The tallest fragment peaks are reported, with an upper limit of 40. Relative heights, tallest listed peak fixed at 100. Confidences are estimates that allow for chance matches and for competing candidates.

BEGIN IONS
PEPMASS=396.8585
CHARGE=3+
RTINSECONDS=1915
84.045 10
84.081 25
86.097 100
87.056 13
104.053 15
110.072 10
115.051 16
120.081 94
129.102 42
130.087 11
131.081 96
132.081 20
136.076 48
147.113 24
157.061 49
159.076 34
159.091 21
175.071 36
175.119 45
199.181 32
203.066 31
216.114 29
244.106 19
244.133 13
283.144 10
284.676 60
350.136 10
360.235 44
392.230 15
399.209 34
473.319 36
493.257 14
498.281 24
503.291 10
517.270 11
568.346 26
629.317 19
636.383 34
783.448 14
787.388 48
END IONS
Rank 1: SAGWGTMVSHR 99%
Intensity explained: 28%
Observed mass: 1187.554 Da
Annotated peaks:
m/z 131.08: a2
m/z 787.39: y7
m/z 175.12: y1
m/z 159.08: b2
m/z 399.21: y3
m/z 498.28: y4
m/z 159.09: immonium W
m/z 629.32: y5
m/z 104.05: immonium M
m/z 110.07: immonium H
Further peaks fit a co-eluting peptide: SDSDFYIGKR, charge 3, m/z 396.53; its peaks: b2 203.07, y3 360.24, y4 473.32, y5 636.38, y6 783.45

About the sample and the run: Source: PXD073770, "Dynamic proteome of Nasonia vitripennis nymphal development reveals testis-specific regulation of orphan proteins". The biological source of the sample is Nasonia vitripennis. Digest: trypsin. Instrument used: Q Exactive HF.